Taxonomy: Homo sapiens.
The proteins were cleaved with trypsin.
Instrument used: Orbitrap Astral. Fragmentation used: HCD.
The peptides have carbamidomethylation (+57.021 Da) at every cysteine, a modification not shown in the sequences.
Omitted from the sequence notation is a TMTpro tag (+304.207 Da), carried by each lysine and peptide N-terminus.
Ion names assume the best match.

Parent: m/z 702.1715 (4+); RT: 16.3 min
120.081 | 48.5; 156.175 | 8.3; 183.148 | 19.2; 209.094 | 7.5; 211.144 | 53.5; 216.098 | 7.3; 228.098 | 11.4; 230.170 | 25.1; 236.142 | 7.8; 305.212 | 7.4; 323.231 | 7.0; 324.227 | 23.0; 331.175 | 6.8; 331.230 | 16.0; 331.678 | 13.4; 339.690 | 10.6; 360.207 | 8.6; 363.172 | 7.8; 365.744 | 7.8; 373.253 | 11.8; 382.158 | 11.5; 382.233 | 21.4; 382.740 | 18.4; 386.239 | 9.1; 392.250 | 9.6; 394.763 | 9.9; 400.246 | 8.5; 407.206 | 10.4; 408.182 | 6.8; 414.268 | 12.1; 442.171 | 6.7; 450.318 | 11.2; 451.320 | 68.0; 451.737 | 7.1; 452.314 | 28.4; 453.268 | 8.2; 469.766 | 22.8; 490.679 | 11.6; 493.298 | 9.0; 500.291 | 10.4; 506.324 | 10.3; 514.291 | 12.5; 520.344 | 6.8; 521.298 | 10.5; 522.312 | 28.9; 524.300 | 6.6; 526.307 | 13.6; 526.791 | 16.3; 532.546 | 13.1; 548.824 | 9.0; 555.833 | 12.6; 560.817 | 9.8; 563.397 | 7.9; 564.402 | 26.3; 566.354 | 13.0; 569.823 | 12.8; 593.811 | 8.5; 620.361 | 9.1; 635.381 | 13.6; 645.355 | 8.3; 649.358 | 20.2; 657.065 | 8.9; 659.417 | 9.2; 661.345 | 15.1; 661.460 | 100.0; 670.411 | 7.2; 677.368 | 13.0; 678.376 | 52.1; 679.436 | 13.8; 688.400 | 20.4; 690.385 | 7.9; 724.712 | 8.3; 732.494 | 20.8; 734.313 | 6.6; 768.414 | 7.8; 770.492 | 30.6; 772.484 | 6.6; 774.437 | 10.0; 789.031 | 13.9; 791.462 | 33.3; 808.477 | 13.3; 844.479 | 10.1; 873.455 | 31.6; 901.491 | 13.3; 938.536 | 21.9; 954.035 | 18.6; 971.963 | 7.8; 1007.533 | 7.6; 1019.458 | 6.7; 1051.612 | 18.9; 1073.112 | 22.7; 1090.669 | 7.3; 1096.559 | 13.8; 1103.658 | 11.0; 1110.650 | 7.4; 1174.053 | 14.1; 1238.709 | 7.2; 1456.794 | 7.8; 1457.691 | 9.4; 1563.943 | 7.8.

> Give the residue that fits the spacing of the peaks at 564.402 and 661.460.
The step is 97.058; proline (P) has residue mass 97.053 and matches it.

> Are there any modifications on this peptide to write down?
Modified: yes (citrullination on R2).

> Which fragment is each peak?
451.320 → y1
564.402 → y2
661.460 → y3
331.230 → y3++
732.494 → y4
1103.658 → y7
770.492 → y11++
392.250 → b1
678.376 → b3
339.690 → b3++
791.462 → b4
938.536 → b5
469.766 → b5++
1051.612 → b6
526.307 → b6++
569.823 → b7++
1073.112 → b16++
661.345 → b3-NH3
331.175 → b3-NH3++
774.437 → b4-NH3
560.817 → b7-H2O++
324.227 → PIL internal
566.354 → PILLE internal
679.436 → PILLEL internal
120.081 → imm. F
305.212 → tag ion

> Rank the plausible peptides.
- SR[Deamidated]EIFLSQPILLELEAPLK 90%

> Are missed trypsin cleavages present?
No, none.